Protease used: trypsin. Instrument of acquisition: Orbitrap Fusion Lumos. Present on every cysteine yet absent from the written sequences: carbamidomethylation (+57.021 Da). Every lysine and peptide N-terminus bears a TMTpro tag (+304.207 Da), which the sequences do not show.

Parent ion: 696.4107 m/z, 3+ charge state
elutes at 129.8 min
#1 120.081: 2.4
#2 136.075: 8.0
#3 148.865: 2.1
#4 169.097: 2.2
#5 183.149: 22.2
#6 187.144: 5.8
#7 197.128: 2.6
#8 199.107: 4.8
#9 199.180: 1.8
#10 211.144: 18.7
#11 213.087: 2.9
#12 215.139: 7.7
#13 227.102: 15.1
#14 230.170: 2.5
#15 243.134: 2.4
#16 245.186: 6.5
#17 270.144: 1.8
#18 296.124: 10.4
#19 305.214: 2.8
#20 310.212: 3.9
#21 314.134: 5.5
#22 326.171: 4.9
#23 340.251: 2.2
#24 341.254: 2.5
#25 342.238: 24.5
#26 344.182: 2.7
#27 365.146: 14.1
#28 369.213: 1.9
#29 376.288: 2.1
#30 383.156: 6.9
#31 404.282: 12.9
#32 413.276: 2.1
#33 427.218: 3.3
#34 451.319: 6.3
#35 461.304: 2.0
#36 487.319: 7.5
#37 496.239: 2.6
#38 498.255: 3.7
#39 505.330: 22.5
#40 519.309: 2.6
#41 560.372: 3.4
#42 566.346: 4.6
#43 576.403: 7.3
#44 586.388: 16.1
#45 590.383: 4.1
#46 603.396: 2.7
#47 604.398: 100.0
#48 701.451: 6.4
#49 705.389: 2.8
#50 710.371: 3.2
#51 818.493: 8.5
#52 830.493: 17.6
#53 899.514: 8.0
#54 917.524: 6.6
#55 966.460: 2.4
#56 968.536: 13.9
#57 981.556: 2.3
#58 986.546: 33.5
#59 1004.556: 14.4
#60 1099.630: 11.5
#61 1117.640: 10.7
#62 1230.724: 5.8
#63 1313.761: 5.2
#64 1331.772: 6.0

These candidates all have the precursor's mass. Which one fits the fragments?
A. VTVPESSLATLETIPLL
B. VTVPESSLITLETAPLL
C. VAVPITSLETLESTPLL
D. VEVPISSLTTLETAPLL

VTVPESSLITLETAPLL, candidate B. The matched b and y ions number 10 for A, 13 for B, 3 for C and 6 for D.

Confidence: 99%
Assigned peaks:
| m/z | ion |
|---|---|
| 169.097 | internal AP |
| 183.149 | internal PL-CO |
| 187.144 | internal IT-CO |
| 197.128 | internal VP |
| 199.107 | internal PE-CO |
| 211.144 | internal PL |
| 215.139 | internal IT |
| 227.102 | internal PE |
| 243.134 | internal LE |
| 245.186 | y2 |
| 270.144 | internal TAP |
| 296.124 | internal PES-H2O |
| 305.214 | cleaved tag |
| 314.134 | internal PES |
| 326.171 | internal VPE |
| 342.238 | y3 |
| 344.182 | internal TLE |
| 376.288 | a1 |
| 404.282 | b1 |
| 413.276 | y4 |
| 427.218 | internal TVPE |
| 487.319 | b2-H2O |
| 505.330 | b2 |
| 576.403 | a3 |
| 586.388 | b3-H2O |
| 604.398 | b3 |
| 701.451 | b4 |
| 830.493 | b5 |
| 899.514 | b6-H2O |
| 917.524 | b6 |
| 986.546 | b7-H2O |
| 1004.556 | b7 |
| 1099.630 | b8-H2O |
| 1117.640 | b8 |
| 1230.724 | b9 |
| 1313.761 | b10-H2O |
| 1331.772 | b10 |